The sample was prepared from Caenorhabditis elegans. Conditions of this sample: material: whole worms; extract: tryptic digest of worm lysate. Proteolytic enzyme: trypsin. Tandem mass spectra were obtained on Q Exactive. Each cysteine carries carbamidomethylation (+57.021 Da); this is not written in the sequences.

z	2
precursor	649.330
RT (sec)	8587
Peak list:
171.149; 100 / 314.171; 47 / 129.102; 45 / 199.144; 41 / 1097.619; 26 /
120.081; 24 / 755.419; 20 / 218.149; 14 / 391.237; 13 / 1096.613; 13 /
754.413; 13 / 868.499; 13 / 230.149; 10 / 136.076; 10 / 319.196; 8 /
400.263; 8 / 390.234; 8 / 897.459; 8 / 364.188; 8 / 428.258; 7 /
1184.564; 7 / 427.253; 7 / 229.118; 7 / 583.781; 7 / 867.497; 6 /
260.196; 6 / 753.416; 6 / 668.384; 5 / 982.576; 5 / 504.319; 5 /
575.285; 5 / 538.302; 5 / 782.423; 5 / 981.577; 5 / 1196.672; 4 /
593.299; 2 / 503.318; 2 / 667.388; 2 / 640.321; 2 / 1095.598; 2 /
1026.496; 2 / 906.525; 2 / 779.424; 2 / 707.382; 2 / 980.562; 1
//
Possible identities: {"IGTEDMLFMLK": "very likely, 90%"}
PTMs: none
Chemical formula: C58H96N12O17S2
Calculated mass: 1296.6458 Da
Explained intensity: 23%
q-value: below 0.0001
From protein: tRNA (cytosine(34)-C(5))-methyltransferase (nsun-2, Q9BL15)
Location: 549-559
Taxon: Caenorhabditis elegans
Measured neutral mass: 1296.645 Da
Order not shown by the fragments: G2-T3, M6-L7, L10-K11
Ion assignments:
* 260.196 = y2
* 391.237 = y3
* 538.302 = y4
* 782.423 = y6
* 897.459 = y7
* 1026.496 = y8
* 1184.564 = y10
* 129.102 = y1-H2O
* 583.781 = y10-H2O²⁺
* 640.321 = precursor-H2O²⁺
* 120.081 = imm. F